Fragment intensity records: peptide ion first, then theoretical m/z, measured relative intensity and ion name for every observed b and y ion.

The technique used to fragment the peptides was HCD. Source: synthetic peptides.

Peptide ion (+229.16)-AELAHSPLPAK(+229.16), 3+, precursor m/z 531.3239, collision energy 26
272.686 26 y3(2+)
329.228 3 y4(2+)
376.219 30 b5(2+)
376.276 7 y1
377.755 10 y5(2+)
419.735 62 b6(2+)
421.271 6 y6(2+)
430.250 2 b2
447.313 5 y2
468.261 13 b7(2+)
489.800 2 y7(2+)
524.803 50 b8(2+)
525.319 100 y8(2+)
544.366 95 y3
614.371 20 b4
657.450 6 y4
751.430 11 b5
754.502 32 y5
838.462 18 b6
841.534 6 y6
1048.599 2 b8

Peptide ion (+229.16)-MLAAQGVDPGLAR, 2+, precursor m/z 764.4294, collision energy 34
175.119 5 y1
361.211 10 b1
474.295 7 b2
513.314 100 y5
545.332 9 b3
616.369 6 b4
744.428 5 b5
784.431 2 y8
801.449 3 b6
900.517 3 b7
912.490 1 y9
1015.544 35 b8
1054.564 4 y11
1167.648 2 y12
1353.740 1 b12

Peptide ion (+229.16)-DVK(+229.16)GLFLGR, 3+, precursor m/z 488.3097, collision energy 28
175.119 25 y1
232.140 4 y2
345.197 15 b1
401.265 5 b3(2+)
429.776 12 b4(2+)
444.266 3 b2
486.318 39 b5(2+)
492.293 5 y4
510.332 8 y7(2+)
559.866 100 y8(2+)
605.377 2 y5
616.394 31 b7(2+)
644.905 41 b8(2+)
662.398 7 y6
971.629 1 b5
1118.697 1 b6

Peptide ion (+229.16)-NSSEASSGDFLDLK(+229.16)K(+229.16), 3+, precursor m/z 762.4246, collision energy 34
344.213 15 b1
367.270 5 y2(2+)
376.276 21 y1
423.812 100 y3(2+)
431.245 8 b2
481.326 10 y4(2+)
518.277 5 b3
537.868 6 y5(2+)
611.402 38 y6(2+)
647.320 12 b4
668.916 2 y7(2+)
697.426 3 y8(2+)
718.357 8 b5
733.534 5 y2
740.942 3 y9(2+)
784.458 4 y10(2+)
805.389 4 b6
819.977 5 y11(2+)
846.618 4 y3
884.498 2 y12(2+)
892.421 2 b7
928.014 3 y13(2+)
949.442 1 b8
955.499 3 b14(2+)
961.645 4 y4
971.530 4 y14(2+)
1074.729 1 y5
1211.538 1 b10
1439.649 2 b12

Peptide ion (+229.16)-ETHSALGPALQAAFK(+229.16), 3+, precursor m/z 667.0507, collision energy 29
299.163 1 b3(2+)
342.679 8 b4(2+)
376.276 17 y1
378.198 19 b5(2+)
397.242 2 y5(2+)
434.740 14 b6(2+)
463.251 32 b7(2+)
511.777 13 b8(2+)
523.344 36 y2
537.829 13 y8(2+)
547.296 100 b9(2+)
566.340 6 y9(2+)
594.381 47 y3
597.319 4 b3
603.838 43 b10(2+)
622.882 2 y10(2+)
665.418 59 y4
667.867 56 b11(2+)
684.351 4 b4
703.385 38 b12(2+)
738.904 12 b13(2+)
755.389 12 b5
793.477 37 y5
812.438 2 b14(2+)
868.473 19 b6
906.561 12 y6
925.494 21 b7
977.598 4 y7
1074.651 6 y8
1093.584 5 b9
1131.672 6 y9
1206.668 7 b10

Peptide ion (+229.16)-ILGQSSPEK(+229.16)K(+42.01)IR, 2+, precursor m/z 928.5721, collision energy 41
175.119 36 y1
288.203 8 y2
343.254 100 b1
456.338 33 b2
458.309 8 y3
513.360 19 b3
521.335 4 y6(2+)
641.418 16 b4
699.922 3 b9(2+)
728.450 11 b5
784.974 3 b10(2+)
815.566 23 y4
1041.662 18 y6
1128.694 7 y7
1215.726 12 y8
1400.806 16 y10
1513.890 15 y11
1682.025 4 b11

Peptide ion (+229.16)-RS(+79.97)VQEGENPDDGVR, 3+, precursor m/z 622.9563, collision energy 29
175.119 23 y1
193.639 6 b1(2+)
274.187 1 y2
277.138 44 b2(2+)
326.673 4 b3(2+)
329.661 18 y6(2+)
331.209 100 y3
386.271 3 b1
386.683 5 y7(2+)
390.702 59 b4(2+)
446.236 56 y4
451.204 1 y8(2+)
455.223 68 b5(2+)
483.734 16 b6(2+)
544.236 3 y10(2+)
548.255 45 b7(2+)
561.263 6 y5
605.277 84 b8(2+)
653.803 6 b9(2+)
657.800 4 y12(2+)
658.315 58 y6
711.317 42 b10(2+)
768.830 45 b11(2+)
772.358 24 y7
780.397 2 b4
797.341 8 b12(2+)
846.875 5 b13(2+)
901.401 5 y8
909.439 2 b5
958.422 30 y9
1087.465 14 y10
1215.524 4 y11
1314.592 6 y12

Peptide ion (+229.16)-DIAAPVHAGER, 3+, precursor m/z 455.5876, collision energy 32
175.119 10 y1
285.143 47 y5(2+)
334.677 2 y6(2+)
345.197 9 b1
361.183 15 y3
383.204 10 y7(2+)
418.722 2 y8(2+)
432.220 56 y4
458.281 22 b2
467.271 5 b7(2+)
502.790 1 b8(2+)
529.318 52 b3
569.279 59 y5
600.355 100 b4
668.347 14 y6
697.408 8 b5
765.400 14 y7
796.477 21 b6
836.437 2 y8
907.474 1 y9

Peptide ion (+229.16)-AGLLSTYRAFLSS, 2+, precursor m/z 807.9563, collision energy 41
193.082 14 y2
301.207 55 b1
358.229 64 b2
471.313 100 b3
546.324 30 b8(2+)
581.843 10 b9(2+)
584.397 82 b4
655.377 13 b10(2+)
671.429 47 b5
680.373 6 y6
711.919 12 b11(2+)
755.435 19 b12(2+)
772.477 53 b6
843.436 10 y7
935.540 16 b7
944.484 14 y8
1031.516 19 y9
1144.600 23 y10
1257.684 8 y11
1314.705 22 y12

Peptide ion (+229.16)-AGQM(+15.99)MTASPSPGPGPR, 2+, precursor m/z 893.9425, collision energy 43
175.119 12 y1
272.172 14 y2
301.207 71 b1
329.193 4 y3
358.229 57 b2
426.246 25 y4
483.267 9 y5
486.287 100 b3
580.320 51 y6
633.323 5 b4
667.352 5 y7
764.405 42 y8
851.437 20 y9
865.411 3 b6
922.474 51 y10
936.448 3 b7
1023.522 23 y11
1154.562 8 y12
1207.565 2 b10

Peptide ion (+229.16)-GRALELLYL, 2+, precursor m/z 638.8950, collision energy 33
132.102 5 y1
295.165 44 y2
314.211 2 b4(2+)
378.732 32 b5(2+)
408.249 1 y3
435.274 38 b6(2+)
443.293 2 b2
491.816 100 b7(2+)
573.348 73 b8(2+)
627.414 1 b4
756.457 6 b5
869.541 9 b6
982.625 19 b7
1145.688 2 b8